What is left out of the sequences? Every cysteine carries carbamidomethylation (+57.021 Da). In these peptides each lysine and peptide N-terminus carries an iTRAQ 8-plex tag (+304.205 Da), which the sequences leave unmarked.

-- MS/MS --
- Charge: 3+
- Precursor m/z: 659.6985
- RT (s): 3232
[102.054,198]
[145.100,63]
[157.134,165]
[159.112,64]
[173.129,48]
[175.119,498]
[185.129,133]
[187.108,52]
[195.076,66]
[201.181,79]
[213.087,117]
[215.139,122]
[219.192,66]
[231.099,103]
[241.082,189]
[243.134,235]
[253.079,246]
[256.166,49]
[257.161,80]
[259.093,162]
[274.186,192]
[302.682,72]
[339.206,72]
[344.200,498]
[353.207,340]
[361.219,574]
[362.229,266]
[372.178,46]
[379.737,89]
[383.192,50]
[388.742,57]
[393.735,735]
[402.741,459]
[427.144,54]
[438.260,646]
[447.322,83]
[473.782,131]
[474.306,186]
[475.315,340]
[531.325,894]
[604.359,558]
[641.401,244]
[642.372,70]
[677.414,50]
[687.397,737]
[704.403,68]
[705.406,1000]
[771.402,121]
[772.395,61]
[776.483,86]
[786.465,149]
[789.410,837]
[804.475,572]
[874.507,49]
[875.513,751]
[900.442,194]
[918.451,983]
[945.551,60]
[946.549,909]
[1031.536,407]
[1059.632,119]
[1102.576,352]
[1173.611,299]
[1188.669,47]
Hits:
1. GLETVAALEEEGLSVR	secure, 99%
Elemental formula: C78[13C]7H145N22[15N]O30 | Calculated mass: 1976.0733 Da | Mass error: +0.2 ppm | Explained intensity: 75% | Precursor neutral mass: 1976.074 Da
Fragment annotation:
b4+: 705.406
y8+: 918.451
b7+: 946.549
y5+: 531.325
y7+: 789.410
b6+: 875.513
b4-H2O+: 687.397
y3+: 361.219
b5+: 804.475
b3+: 604.359
y1+: 175.119
y9+: 1031.536
y10+: 1102.576
b2+: 475.315
y11+: 1173.611
b1+: 362.229
LE internal: 243.134
Imm-E: 102.054
y8-H2O+: 900.442
y2+: 274.186
EE-H2O internal: 241.082
y4+: 474.306
AL-CO internal: 157.134
EE internal: 259.093
b5-H2O+: 786.465
AL internal: 185.129
LE-CO internal: 215.139
y7-H2O+: 771.402
b8+: 1059.632
ET-H2O internal: 213.087
ET internal: 231.099
a5+: 776.483
a2+: 447.322
y2-NH3+: 257.161
SV-CO internal: 159.112
SV internal: 187.108
a4+: 677.414
AAL internal: 256.166
b9+: 1188.669
LEE internal: 372.178

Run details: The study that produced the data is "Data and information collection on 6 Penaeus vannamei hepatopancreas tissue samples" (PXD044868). The sample was sourced from Penaeus vannamei. Sample details: material: hepatopancreas; treatment: white spot syndrome virus infection; time: 12 h post infection. Proteins were subjected to digestion with trypsin. Mass spectrometer: Q Exactive HF.